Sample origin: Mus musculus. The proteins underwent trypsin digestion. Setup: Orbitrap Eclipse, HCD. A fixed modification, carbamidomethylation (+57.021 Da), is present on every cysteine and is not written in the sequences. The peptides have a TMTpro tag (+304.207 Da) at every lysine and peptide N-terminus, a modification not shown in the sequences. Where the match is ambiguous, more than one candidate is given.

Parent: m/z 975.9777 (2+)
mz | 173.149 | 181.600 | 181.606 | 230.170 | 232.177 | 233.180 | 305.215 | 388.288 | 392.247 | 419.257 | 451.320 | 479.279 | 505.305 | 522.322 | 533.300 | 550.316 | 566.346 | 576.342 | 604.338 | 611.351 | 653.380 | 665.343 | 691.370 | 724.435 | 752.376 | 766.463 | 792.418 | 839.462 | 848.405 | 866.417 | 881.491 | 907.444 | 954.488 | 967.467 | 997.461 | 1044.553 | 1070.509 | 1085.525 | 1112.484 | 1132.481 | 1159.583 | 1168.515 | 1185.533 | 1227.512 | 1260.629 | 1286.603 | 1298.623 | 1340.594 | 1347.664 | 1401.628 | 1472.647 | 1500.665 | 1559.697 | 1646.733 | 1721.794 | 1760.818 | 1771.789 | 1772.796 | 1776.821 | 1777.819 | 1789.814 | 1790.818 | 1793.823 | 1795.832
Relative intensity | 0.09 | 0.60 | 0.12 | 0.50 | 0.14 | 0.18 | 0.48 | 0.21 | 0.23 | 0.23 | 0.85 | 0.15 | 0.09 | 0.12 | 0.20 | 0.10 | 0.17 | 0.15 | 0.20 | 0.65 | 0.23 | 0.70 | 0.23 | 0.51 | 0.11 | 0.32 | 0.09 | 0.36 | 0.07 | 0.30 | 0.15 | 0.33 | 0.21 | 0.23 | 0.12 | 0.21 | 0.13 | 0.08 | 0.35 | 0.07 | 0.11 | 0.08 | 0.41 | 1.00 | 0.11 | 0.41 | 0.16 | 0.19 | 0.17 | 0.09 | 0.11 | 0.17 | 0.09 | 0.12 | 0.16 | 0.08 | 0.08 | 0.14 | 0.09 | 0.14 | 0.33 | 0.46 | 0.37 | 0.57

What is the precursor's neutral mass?
Mass (neutral) 1949.941 Da, computed as (m/z − 1.00728) × 2.

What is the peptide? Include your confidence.
SSADSNMDDICK (confident, 99%)

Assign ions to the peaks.
tag ion (305.215), b1 (392.247), y1 (451.320), b2 (479.279), a3 (522.322), b3 (550.316), y2 (611.351), b4 (665.343), y3 (724.435), b5 (752.376), y4 (839.462), b6-18 (848.405), b6 (866.417), y5 (954.488), precursor-17^2 (967.467), b7 (997.461), y6 (1085.525), b8 (1112.484), b9 (1227.512), y8 (1286.603), b10 (1340.594), y9 (1401.628), y11 (1559.697)
Probably co-isolated: NNASTDYDLSDK [z=2] - b2 (533.300), y2 (566.346), b3 (604.338), y3 (653.380), b4 (691.370), y4 (766.463), b5 (792.418), y5 (881.491), b6 (907.444), y6 (1044.553), b7 (1070.509), y7 (1159.583), b8 (1185.533), y8 (1260.629), b9 (1298.623), y9 (1347.664)